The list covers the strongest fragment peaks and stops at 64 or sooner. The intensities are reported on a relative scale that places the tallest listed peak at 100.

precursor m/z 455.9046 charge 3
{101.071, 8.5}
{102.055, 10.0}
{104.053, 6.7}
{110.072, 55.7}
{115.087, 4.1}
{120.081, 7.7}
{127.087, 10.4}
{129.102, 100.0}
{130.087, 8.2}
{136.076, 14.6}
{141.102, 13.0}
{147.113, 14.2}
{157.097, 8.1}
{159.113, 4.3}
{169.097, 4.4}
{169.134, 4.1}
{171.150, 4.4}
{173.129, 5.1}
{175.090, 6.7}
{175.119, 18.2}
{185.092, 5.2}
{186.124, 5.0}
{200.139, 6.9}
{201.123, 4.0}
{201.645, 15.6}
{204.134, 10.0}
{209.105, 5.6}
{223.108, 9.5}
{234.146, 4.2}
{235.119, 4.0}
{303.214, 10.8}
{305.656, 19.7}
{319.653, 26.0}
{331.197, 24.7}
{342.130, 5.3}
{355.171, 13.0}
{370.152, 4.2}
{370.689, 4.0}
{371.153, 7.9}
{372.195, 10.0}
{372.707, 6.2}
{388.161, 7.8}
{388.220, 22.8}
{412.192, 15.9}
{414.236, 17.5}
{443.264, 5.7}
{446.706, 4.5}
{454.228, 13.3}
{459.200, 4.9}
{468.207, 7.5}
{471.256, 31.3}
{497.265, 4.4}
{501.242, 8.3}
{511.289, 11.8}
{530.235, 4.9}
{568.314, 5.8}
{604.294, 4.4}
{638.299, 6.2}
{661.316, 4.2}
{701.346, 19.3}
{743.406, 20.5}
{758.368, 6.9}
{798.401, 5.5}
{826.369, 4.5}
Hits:
- [+57.0215]-KADVPPPSADPSK - 55%
- K[+57.0215]ADVPPPSADPSK - 10%
- KAD[+57.0215]VPPPSADPSK - 5%
These differ only in where the modification sits.
Ions assigned for the leading candidate: 120.08 (b(2)-18^2+); 129.10 (y(1)-18); 130.09 (y(1)-17); 147.11 (y(1)); 157.10 (y(3)-18^2+); 186.12 (b(1)); 234.15 (y(2)); 331.20 (y(3)); 372.71 (b(7)-18^2+); 443.26 (a(4)); 454.23 (b(4)-17); 468.21 (internal PPSAD); 471.26 (b(4)); 568.31 (b(5)); 604.29 (y(6)); 701.35 (y(7)); 798.40 (y(8))

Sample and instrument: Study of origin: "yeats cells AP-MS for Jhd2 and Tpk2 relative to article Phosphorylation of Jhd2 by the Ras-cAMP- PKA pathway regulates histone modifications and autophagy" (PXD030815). The sample analysed here came from Saccharomyces cerevisiae. The study asks how glucose availability, via the Ras-cAMP-PKA pathway, regulates histone H3K4 trimethylation through phosphorylation of the demethylase Jhd2 by the PKA subunit Tpk2. Affinity purification-mass spectrometry of tagged Jhd2 and Tpk2 from yeast was used to find interacting proteins and to map Jhd2 phosphorylation sites (S321, S340). Sample conditions: material: affinity-purified protein complexes from cell lysate; medium: YPD rich medium; time: grown to OD600 1.0; extract: anti-FLAG or IgG bead affinity purification, on-bead trypsin digest. The protease used was trypsin. Recorded with HCD fragmentation (instrument: Q Exactive HF).